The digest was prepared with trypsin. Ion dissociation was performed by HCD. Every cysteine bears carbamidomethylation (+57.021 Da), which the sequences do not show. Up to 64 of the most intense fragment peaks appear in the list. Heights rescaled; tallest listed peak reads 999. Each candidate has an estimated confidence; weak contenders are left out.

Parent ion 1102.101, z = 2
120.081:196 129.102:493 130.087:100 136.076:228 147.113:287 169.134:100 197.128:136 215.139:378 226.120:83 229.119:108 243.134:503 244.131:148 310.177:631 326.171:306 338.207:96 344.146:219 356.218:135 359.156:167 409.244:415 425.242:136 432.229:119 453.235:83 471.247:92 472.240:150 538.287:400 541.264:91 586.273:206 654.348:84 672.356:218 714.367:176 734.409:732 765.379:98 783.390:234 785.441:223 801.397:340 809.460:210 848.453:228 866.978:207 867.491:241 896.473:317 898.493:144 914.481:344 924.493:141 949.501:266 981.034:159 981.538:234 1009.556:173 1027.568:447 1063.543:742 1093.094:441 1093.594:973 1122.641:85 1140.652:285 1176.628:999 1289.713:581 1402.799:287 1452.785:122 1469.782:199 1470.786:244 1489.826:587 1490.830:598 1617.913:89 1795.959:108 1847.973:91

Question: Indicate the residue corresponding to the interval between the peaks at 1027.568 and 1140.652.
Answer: Observed difference: 113.084. Matching residue: leucine or isoleucine (L/I). Residue mass: 113.084.

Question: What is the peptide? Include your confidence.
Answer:
  EIIDDKSLIINTNPVEVYK 0.99

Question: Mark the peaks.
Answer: 147.113 = y1, 310.177 = y2, 409.244 = y3, 538.287 = y4, 734.409 = y6, 848.453 = y7, 949.501 = y8, 1063.543 = y9, 1176.628 = y10, 1289.713 = y11, 1402.799 = y12, 1489.826 = y13, 1617.913 = y14, 809.460 = y14^2+, 866.978 = y15^2+, 1847.973 = y16, 924.493 = y16^2+, 981.034 = y17^2+, 243.134 = b2, 356.218 = b3, 471.247 = b4, 586.273 = b5, 714.367 = b6, 801.397 = b7, 914.481 = b8, 1027.568 = b9, 1140.652 = b10, 1469.782 = b13, 129.102 = y1-H2O, 130.087 = y1-NH3, 338.207 = b3-H2O, 453.235 = b4-H2O, 783.390 = b7-H2O, 896.473 = b8-H2O, 1009.556 = b9-H2O, 1122.641 = b10-H2O, 215.139 = a2, 1093.094 = precursor-H2O^2+, 1093.594 = precursor-NH3^2+, 169.134 = internal PV-CO, 197.128 = internal PV, 229.119 = internal ID, 244.131 = internal DK, 326.171 = internal PVE, 344.146 = internal IDD, 359.156 = internal DDK, 425.242 = internal PVEV, 472.240 = internal IDDK, 136.076 = imm(Y), 981.538 = y17^2+ 13C, 1470.786 = b13 13C, 1490.830 = y13 13C

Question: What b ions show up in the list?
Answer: b2, b3, b4, b5, b6, b7, b8, b9, b10 and b13.

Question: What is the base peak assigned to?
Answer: What appears at m/z 1176.628 is y10, namely the last 10 residues (INTNPVEVYK), charge 1+.

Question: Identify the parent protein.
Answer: Ras GTPase-activating-like protein IQGAP2 (IQGAP2, Q13576), residues 991 to 1009.